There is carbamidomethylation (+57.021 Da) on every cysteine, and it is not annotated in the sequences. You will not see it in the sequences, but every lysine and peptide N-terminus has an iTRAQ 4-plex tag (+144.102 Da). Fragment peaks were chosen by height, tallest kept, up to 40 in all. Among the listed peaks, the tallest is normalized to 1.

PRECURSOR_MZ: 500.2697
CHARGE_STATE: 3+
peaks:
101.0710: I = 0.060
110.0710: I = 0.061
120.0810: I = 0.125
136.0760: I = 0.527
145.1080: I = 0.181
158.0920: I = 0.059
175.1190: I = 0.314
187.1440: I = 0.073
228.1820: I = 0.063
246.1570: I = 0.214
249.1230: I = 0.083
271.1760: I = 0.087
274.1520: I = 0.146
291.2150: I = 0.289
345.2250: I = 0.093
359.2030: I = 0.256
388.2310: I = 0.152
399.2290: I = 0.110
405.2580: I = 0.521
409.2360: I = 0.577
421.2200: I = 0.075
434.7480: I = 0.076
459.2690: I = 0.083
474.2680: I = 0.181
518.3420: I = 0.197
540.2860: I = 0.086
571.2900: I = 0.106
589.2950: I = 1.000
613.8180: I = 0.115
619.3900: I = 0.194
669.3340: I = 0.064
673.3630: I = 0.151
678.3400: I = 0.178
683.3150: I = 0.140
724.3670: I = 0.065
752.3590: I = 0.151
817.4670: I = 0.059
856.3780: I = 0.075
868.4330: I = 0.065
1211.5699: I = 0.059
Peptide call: TVEDYQTLNK
Chance of being right: 0.99
Modified residues: only the fixed ones
Backbone bonds with an ion: 9 of 9
From protein: GDH/6PGL endoplasmic bifunctional protein (H6pd, Q8CFX1)
Residues: 110-119
Stretches of unproven order: none
Matched peaks: imm. Q = 101.07, imm. Y = 136.08, tag ion = 145.11, b1 = 246.16, y1 = 291.22, b2 = 345.23, y2-NH3 = 388.23, y2 = 405.26, b3 = 474.27, y3 = 518.34, b4-H2O = 571.29, b4 = 589.30, y4 = 619.39, a5 = 724.37, b5 = 752.36

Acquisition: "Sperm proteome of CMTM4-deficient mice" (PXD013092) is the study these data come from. Source organism: Mus musculus. Conditions of this sample: material: sperm; itraq mix: Cmtm4 knockout and wild type. The peptides come from proteins digested with trypsin. Instrument = Q Exactive.